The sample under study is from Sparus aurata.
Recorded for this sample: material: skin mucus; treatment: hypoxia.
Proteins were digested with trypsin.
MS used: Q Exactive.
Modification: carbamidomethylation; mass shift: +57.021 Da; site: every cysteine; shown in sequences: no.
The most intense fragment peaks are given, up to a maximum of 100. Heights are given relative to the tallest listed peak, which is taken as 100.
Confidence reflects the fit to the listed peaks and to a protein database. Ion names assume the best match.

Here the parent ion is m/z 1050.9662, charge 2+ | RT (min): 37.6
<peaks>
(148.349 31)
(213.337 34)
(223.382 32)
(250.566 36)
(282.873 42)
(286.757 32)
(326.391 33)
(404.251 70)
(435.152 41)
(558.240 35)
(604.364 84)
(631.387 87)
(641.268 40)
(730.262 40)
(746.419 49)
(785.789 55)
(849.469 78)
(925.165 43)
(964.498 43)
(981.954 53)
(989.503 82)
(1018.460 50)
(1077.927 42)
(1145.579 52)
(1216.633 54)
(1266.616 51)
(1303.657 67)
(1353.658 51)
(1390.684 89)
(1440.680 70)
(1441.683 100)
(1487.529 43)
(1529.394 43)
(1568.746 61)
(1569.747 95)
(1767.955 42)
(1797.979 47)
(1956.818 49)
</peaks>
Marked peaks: 404.251 y4, 604.364 y6 +SL, 849.469 y9 +SSA, 964.498 y10 +D, 1266.616 y13 +SQS, 1353.658 y14 +S, 1440.680 y15 +S, 1568.746 y17 +GA, 730.262 b9-H2O, 1441.683 y15 iso1, 1569.747 y17 iso1
Hits:
1. SGSDGEGASSSQSDSSASLGSLK (confidence 90%)
Chemical formula: C80H133N25O41 | Error: +4.2 ppm | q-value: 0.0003 | From protein: Low density lipoprotein receptor adaptor protein 1b (LDLRAP1, A0A671WHH1) | Protein positions: 184-206 | Precursor neutral mass: 2099.918 Da